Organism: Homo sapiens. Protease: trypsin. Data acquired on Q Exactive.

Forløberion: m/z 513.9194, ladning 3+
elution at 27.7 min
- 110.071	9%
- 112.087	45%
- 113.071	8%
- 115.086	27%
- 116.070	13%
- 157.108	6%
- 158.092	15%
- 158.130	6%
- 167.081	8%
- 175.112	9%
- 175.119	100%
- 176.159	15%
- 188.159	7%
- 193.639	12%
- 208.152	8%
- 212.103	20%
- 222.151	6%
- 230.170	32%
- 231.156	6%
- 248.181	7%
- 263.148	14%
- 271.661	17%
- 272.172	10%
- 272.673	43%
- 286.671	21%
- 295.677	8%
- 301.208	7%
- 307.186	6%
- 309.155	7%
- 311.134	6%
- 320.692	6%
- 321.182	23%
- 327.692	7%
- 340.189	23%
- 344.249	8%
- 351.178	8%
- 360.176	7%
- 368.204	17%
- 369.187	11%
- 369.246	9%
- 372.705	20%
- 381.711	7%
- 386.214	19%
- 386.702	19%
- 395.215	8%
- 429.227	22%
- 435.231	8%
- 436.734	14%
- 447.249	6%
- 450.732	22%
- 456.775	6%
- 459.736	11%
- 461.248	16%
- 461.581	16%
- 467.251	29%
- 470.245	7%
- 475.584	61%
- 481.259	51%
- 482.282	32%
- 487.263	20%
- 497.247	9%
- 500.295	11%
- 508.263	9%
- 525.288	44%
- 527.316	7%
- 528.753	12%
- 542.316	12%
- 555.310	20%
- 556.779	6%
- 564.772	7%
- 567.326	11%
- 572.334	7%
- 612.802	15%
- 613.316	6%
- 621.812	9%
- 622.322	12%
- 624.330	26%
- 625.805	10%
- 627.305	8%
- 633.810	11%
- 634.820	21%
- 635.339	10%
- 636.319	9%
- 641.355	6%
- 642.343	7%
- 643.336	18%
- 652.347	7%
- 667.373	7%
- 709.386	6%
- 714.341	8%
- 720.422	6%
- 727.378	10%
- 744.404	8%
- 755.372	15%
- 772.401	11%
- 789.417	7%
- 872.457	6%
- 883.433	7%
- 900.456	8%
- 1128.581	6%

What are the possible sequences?
[+229.1629]-RGES[+79.9663]MQPNRR
Reliability: firm

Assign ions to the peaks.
{"immonium R-NH3": 112.087, "y1-H2O": 157.108, "y1-NH3": 158.092, "y1": 175.119, "b1^2+": 193.639, "b2^2+": 222.151, "tag ion": 230.170, "y4-NH3^2+": 263.148, "y4^2+": 271.661, "b3^2+": 286.671, "b4-H3PO4^2+": 321.182, "internal-PNR": 368.204, "b5-H3PO4^2+": 386.702, "b6-H3PO4^2+": 450.732, "precursor-H3PO4^3+": 481.259, "y4-NH3": 525.288, "y9-H3PO4^2+": 528.753, "y4": 542.316, "b3-NH3": 555.310, "b3": 572.334, "b4-H3PO4": 641.355, "b5-H3PO4": 772.401, "b6-H3PO4": 900.456}